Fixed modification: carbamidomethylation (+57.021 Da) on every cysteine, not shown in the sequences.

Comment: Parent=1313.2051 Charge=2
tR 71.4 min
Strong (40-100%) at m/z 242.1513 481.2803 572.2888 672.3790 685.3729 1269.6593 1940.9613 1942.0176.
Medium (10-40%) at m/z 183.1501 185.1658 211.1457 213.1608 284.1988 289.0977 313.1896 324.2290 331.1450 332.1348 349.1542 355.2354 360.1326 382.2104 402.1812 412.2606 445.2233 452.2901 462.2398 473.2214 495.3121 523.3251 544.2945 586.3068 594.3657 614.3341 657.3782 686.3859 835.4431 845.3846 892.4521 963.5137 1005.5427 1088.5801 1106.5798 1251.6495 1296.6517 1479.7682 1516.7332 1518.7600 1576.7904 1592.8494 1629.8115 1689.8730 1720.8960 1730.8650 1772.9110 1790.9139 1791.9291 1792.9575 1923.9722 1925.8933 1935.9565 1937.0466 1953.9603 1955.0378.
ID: IVAAGCIPLTLGGDHTITYPILQAM
Confidence: confident, 99%
Competing matches: none
PTMs: only the fixed ones
Elemental formula: C118H193N29O34S2
Theoretical neutral mass: 2624.3706 Da
Matched intensity: 45%
Cleavages seen: 13 of 24
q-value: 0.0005
Taxon: Homo sapiens
Measured neutral mass: 2624.396 Da
Termini: one end was not made by the enzyme
Order not shown by the fragments: I1-V2, P8-L9, G12-T18, P20-I21, Q23-M25
Assigned peaks: 672.3790 is y6; 1269.6593 is y11-H2O; 572.2888 is b6; 242.1513 is internal VAA; 685.3729 is b7; 452.2901 is internal PILQ; 331.1450 is y3-H2O; 523.3251 is internal PILQA; 284.1988 is b3; 313.1896 is internal LQA; 544.2945 is a6; 213.1608 is b2; 324.2290 is internal IPL; 1516.7332 is y14; 835.4431 is y7; 657.3782 is a7; 349.1542 is y3; 355.2354 is b4; 462.2398 is y4; 289.0977 is internal AGC; 1923.9722 is y18-NH3; 185.1658 is a2; 360.1326 is internal AAGC; 1772.9110 is b18-H2O; 412.2606 is b5; 1730.8650 is y16; 402.1812 is internal AGCI; 1629.8115 is y15

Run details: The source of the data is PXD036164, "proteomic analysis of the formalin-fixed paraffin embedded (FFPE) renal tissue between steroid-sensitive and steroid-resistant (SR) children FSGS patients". Sampled organism(s): Homo sapiens. Digestion was done with trypsin. The instrument was Q Exactive HF, and the fragmentation method was HCD.